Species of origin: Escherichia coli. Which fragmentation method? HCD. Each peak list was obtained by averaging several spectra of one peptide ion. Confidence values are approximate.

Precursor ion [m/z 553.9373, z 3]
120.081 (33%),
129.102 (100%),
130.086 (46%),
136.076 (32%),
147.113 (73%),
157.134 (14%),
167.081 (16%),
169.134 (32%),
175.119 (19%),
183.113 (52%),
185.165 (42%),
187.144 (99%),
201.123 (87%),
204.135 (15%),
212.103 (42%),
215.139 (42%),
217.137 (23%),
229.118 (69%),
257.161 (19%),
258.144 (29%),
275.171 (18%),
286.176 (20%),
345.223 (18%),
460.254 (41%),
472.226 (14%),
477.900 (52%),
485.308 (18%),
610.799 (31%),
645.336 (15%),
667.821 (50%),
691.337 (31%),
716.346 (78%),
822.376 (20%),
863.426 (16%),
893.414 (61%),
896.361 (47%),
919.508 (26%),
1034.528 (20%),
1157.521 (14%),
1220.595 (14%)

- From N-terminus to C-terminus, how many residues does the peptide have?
  It has 14 residues.

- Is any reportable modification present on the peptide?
  Yes, the peptide is modified: deamidation on N7.

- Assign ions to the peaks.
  {"y1": 147.113, "y2": 275.171, "y4": 485.308, "y7": 919.508, "y7 2+": 460.254, "y8": 1034.528, "y10": 1220.595, "y10 2+": 610.799, "y11 2+": 667.821, "y12 2+": 716.346, "y12 3+": 477.900, "b2": 229.118, "y1-H2O": 129.102, "y1-NH3": 130.086, "y2-H2O": 257.161, "y2-NH3": 258.144, "a2": 201.123, "int PN": 212.103, "imm Y": 136.076}

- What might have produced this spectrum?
  IDPNGEN[Deamidated]DRYPLQK
Conf.: firm, 99%